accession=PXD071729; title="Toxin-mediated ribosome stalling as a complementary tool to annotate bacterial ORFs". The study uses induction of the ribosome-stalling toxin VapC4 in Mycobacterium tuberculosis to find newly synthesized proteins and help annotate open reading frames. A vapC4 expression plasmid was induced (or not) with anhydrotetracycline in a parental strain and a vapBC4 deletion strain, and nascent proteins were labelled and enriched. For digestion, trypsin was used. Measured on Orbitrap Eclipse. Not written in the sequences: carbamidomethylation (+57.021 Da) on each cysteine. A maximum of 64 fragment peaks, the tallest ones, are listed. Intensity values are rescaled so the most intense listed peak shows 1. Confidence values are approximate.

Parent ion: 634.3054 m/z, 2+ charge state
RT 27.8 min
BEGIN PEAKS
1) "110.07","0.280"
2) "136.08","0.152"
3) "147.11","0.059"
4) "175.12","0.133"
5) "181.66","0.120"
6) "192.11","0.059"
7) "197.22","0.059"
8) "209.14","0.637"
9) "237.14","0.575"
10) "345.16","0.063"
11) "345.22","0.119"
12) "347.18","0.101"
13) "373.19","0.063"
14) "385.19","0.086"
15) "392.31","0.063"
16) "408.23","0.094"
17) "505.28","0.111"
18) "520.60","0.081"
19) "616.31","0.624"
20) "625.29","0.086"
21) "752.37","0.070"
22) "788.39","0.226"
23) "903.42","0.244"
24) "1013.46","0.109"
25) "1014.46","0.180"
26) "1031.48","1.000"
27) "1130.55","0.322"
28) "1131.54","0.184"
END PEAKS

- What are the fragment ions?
  y9 (1031.48), a2 (209.14), b2 (237.14), y10 (1130.55), H immonium (110.07), y8 (903.42), y7 (788.39), y9-NH3 (1014.46), y1 (175.12), y3 (345.22), y9-H2O (1013.46), b3-H2O (347.18), parent-H2O²⁺ (625.29)

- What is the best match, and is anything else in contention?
  HVQDNAEEAVR (confidence 0.99)

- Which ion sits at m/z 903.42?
  Peak at m/z 903.42, assigned y8: the last 8 residues (DNAEEAVR), charge 1+.

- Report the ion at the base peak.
  m/z 1031.48 represents y9, namely the last 9 residues (QDNAEEAVR), charge 1+.

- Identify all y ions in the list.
  y1, y3, y7, y8, y9 and y10.